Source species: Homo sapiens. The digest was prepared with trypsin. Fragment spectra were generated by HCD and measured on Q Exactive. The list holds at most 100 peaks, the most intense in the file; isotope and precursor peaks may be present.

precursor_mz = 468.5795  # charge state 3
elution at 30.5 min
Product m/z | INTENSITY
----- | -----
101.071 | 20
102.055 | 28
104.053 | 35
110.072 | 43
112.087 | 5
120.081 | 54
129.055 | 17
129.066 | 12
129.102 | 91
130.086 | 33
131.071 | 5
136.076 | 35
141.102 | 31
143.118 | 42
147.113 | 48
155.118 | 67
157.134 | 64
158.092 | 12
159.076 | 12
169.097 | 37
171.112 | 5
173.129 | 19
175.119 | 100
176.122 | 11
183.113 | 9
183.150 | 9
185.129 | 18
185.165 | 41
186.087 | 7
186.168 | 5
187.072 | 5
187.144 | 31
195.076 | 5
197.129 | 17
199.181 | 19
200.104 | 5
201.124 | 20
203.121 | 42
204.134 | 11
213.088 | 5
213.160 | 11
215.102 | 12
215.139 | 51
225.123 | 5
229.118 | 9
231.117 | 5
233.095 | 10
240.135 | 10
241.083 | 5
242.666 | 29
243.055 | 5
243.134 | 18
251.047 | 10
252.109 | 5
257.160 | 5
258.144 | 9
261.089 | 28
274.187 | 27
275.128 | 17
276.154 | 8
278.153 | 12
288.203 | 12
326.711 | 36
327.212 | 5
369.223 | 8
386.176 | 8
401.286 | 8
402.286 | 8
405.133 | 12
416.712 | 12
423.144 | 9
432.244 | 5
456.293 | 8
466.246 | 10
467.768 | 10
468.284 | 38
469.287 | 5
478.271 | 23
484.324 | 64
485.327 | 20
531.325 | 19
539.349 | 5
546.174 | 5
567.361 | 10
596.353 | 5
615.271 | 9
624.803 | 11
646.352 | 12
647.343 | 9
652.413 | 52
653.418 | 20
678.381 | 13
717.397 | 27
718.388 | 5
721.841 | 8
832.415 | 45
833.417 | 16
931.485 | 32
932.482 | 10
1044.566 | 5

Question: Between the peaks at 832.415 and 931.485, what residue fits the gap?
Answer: With a residue mass of 99.068, valine (V) matches the gap of 99.070.

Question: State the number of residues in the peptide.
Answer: It contains 12 residues.

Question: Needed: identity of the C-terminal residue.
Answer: Arginine (R)

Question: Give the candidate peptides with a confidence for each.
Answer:
- VMEIVDADEKVR (99%)

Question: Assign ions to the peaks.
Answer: 175.12 -> y1; 274.19 -> y2; 531.33 -> y4; 646.35 -> y5; 832.42 -> y7; 416.71 -> y7++; 931.49 -> y8; 466.25 -> y8++; 1044.57 -> y9; 231.12 -> b2; 158.09 -> y1-NH3; 257.16 -> y2-NH3; 203.12 -> a2; 102.06 -> imm(E); 104.05 -> imm(M); 112.09 -> imm(R-NH3); 176.12 -> y1 13C; 833.42 -> y7 13C; 932.48 -> y8 13C